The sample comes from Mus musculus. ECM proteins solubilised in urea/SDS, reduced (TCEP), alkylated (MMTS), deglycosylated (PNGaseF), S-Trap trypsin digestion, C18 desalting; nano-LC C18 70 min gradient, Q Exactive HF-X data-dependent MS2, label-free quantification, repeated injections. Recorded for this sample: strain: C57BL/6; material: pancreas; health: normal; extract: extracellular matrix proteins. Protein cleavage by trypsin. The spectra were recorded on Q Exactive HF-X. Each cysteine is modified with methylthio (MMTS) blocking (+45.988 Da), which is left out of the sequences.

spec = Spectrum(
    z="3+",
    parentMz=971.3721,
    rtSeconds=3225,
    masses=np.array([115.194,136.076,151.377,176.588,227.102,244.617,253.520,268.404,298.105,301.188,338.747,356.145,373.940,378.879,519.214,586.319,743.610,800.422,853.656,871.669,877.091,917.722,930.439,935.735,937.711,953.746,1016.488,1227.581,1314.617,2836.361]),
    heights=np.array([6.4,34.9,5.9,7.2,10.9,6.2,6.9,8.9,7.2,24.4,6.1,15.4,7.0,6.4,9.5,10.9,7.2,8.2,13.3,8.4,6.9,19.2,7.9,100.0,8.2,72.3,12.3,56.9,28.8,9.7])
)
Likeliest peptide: EGECCAFCPEEYVSPNSEDVGVEGPK - low, 60% / something else - low, 40%
Assigned peaks:
136.08 → imm Y
298.11 → b3-H2O
301.19 → y3
356.15 → int PEE
586.32 → y6
800.42 → y8
1016.49 → y10
1227.58 → y12
1314.62 → y13